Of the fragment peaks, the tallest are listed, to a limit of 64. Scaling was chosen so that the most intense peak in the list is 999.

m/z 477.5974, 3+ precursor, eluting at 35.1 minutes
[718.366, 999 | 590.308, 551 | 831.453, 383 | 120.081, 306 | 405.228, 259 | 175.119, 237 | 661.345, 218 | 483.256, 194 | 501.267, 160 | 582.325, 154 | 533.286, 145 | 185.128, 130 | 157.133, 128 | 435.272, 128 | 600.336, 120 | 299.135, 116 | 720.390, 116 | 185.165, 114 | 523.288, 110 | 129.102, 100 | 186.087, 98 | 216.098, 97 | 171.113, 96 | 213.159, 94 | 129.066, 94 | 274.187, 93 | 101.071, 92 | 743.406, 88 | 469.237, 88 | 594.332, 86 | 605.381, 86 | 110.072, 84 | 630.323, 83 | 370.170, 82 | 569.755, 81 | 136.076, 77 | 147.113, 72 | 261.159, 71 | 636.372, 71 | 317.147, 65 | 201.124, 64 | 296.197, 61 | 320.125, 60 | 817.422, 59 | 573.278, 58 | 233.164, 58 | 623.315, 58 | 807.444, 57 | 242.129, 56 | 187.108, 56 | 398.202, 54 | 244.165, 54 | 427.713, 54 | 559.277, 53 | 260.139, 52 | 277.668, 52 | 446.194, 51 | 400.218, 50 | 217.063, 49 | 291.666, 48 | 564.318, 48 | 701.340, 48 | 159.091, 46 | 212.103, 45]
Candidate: LASQTVLGAGQMVR (99%)
Monoisotopic mass: 1429.7711 Da; Explained intensity: 64%; Cleavages seen: 11 of 13; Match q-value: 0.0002; From protein: Pyrroline-5-carboxylate reductase (PSYICH_LOCUS8527, A0A9P0GCL4); Position in protein: 208-221; Taxon: Psylliodes chrysocephalus; Residues whose order the peaks leave open: L1-A2, S3-Q4
Fragment matches: [(101.071, "Q immonium"), (129.066, "int. GA"), (157.133, "a2"), (171.113, "int. LG"), (175.119, "y1"), (185.128, "b2"), (185.165, "int. VL-CO"), (186.087, "int. GQ"), (201.124, "int. TV"), (213.159, "int. VL"), (216.098, "int. SQ"), (244.165, "a3"), (274.187, "y2"), (299.135, "int. SQT-H2O"), (317.147, "int. SQT"), (400.218, "b4"), (405.228, "y3"), (483.256, "b5-H2O"), (501.267, "b5"), (533.286, "y4"), (573.278, "y5-NH3"), (582.325, "b6-H2O"), (590.308, "y5"), (600.336, "b6"), (661.345, "y6"), (701.340, "y7-NH3"), (718.366, "y7"), (831.453, "y8")]

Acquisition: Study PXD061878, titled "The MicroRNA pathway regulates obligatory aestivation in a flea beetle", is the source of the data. This sample is of Psylliodes chrysocephalus origin. Experimental condition: material: whole body, adult females (pool of 4). The protease used was trypsin. Fragmentation: HCD; instrument: Q Exactive.